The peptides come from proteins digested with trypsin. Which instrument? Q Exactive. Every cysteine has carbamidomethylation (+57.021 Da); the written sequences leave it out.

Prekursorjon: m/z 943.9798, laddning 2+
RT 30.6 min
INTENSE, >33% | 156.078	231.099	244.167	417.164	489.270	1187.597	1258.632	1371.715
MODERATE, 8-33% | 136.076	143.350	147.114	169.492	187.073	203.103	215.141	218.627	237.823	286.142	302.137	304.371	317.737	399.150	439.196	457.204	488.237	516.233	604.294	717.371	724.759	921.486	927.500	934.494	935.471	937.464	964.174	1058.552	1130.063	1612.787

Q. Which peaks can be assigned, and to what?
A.
ion	m/z
y1	147.11
y2	244.17
y5	489.27
y6	604.29
y10	1058.55
y11	1187.60
y12	1258.63
y13	1371.72
b2	231.10
b3	302.14
b4	417.16
b5	516.23
b4-H2O	399.15
a2	203.10
a5	488.24
prec-NH3++	935.47
internal AD	187.07
internal ADV	286.14

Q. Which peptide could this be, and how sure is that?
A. TEADVLAENQVLDSSAPK
How sure: 99%
Next best: none in contention

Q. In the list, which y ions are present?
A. y1, y2, y5, y6, y10, y11, y12 and y13.

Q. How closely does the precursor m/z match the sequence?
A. The theoretical value, m/z 943.9707, yields a relative error of +9.6 ppm.

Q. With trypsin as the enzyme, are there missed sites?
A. Missed sites: 0.